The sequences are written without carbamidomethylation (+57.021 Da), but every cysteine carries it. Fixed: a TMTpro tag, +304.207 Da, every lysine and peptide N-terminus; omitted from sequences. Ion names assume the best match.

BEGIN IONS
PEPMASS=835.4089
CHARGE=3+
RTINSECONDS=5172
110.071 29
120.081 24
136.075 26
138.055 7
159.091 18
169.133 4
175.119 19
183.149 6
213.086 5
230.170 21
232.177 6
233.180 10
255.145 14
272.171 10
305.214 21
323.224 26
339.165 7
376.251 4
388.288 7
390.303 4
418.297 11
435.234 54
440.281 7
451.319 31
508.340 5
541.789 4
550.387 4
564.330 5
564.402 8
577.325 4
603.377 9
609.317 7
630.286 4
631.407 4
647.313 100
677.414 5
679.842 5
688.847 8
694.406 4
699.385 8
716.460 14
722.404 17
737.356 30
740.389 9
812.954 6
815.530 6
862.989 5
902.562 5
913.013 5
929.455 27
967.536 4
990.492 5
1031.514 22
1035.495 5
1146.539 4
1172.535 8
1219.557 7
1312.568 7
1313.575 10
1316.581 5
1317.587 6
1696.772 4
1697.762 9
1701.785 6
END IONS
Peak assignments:
ion	m/z
y5	647.313
y3	435.234
b9^2	737.356
b13^2	929.455
imm Y	136.075
imm F	120.081
y9	1031.514
intact tag	305.214
y1	175.119
imm W	159.091
y2-NH3	255.145
y2	272.171
b4	740.389
b15^2	1035.495
b8^2	679.842
internal DP	213.086
y10	1146.539
b3	577.325
y5-NH3	630.286
b6^2	541.789
ID: GSQYWRFEDGVLDPDYPR, probability 0.99
Modifications: only the fixed ones; Calculated monoisotopic mass: 2503.2093 Da; Precursor mass error: -1.8 ppm; Intensity explained: 52%; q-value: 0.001; From protein: Vitronectin (VTN, P04004); Protein positions: 224-241; Species: Homo sapiens; Observed mass: 2503.205 Da

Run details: Species: Homo sapiens. Digestion was done with trypsin. Spectra from Orbitrap Exploris 480, fragmentation method HCD.